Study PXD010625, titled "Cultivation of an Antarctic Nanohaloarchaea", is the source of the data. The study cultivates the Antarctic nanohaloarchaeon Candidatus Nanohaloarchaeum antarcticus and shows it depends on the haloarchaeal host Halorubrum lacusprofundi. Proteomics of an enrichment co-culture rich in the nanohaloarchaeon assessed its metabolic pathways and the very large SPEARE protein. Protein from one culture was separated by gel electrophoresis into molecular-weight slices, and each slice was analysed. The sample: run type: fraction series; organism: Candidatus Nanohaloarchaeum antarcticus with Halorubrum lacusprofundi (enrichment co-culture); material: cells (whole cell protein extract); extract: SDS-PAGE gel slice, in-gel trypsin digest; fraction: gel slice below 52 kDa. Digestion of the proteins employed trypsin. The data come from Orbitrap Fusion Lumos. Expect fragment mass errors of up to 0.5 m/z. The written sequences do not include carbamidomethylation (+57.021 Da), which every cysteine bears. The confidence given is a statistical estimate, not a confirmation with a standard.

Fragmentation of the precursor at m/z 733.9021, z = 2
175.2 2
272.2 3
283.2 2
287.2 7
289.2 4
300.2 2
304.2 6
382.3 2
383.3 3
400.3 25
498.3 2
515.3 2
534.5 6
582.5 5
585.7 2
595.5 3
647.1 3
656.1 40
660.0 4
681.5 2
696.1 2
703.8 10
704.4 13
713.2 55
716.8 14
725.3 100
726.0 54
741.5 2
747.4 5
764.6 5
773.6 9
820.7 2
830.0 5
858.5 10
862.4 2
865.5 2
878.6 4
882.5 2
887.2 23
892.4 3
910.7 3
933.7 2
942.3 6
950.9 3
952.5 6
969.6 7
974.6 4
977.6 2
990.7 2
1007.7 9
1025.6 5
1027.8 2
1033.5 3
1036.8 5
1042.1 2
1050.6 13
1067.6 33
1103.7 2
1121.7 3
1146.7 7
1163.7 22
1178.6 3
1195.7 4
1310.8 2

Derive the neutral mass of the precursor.
That works out to 1465.790 Da: (m/z − 1.00728) × 2.

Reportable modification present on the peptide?
Negative.

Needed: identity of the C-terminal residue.
Arginine (R).

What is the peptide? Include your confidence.
#1 FRPAIRPNDQPR, very high, 99%

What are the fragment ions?
175.2 = y1, 272.2 = y2, 287.2 = b2-NH3, 304.2 = b2, 400.3 = y3, 515.3 = y4, 582.5 = y10^2, 725.3 = precursor-H2O^2, 741.5 = b6, 865.5 = y7-NH3, 952.5 = b8, 977.6 = y8-H2O, 1050.6 = b9-NH3, 1067.6 = b9, 1146.7 = y10-NH3, 1163.7 = y10, 1178.6 = b10-NH3, 1195.7 = b10

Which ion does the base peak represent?
m/z 725.3 is precursor-H2O^2: the whole peptide after loss of water.

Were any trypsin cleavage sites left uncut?
There are none.